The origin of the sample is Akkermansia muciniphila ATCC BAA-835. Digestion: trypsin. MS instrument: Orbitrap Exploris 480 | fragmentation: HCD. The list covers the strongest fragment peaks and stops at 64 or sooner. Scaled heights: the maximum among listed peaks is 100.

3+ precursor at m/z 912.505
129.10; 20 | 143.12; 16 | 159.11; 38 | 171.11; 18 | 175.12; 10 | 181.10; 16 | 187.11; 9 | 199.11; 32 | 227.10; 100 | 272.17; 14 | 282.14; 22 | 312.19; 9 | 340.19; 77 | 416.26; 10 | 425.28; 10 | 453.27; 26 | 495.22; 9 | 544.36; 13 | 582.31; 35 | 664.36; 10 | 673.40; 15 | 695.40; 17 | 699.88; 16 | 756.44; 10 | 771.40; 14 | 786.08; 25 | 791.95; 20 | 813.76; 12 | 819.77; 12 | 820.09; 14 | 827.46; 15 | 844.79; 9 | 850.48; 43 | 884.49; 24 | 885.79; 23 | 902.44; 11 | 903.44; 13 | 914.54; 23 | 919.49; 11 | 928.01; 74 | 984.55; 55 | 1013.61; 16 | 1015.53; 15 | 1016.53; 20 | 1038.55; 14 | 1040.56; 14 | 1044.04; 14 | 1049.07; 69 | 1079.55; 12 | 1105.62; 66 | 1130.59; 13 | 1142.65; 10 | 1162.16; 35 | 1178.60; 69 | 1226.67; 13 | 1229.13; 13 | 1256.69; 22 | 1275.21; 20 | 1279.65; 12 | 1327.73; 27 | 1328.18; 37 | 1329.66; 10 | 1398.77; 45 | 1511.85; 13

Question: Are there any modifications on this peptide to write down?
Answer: No, none to report.

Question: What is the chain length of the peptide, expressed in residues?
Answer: 25 residues long.

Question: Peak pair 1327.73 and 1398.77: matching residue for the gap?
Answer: They sit 71.04 apart, and that matches alanine (A) (residue mass 71.04).

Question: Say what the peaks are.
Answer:
m/z 227.10: PE internal
m/z 340.19: PEI internal
m/z 928.01: y17++
m/z 1049.07: y19++
m/z 1105.62: y20++
m/z 984.55: y18++
m/z 1398.77: y12+
m/z 850.48: y23+++
m/z 159.11: a2+
m/z 582.31: PEILE internal
m/z 1162.16: y21++
m/z 199.11: PE-CO internal
m/z 1327.73: y11+
m/z 453.27: PEIL internal
m/z 884.49: y16++
m/z 914.54: y7+
m/z 1256.69: y10+
m/z 1275.21: y23++
m/z 791.95: y14++
m/z 695.40: PEILEL internal
m/z 699.88: y12++
m/z 1013.61: y8+
m/z 827.46: y15++
m/z 673.40: y5+
m/z 1040.56: y19-NH3++
m/z 544.36: y4+
m/z 1511.85: y13+
m/z 1226.67: y22++
m/z 919.49: y17-NH3++
m/z 175.12: y1+
m/z 664.36: y11++
m/z 756.44: y13++
m/z 416.26: y3+
m/z 1142.65: y9+
m/z 187.11: b2+

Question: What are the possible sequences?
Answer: SVPEILELSNAAIAANEVQIEKQLR
How sure: near certain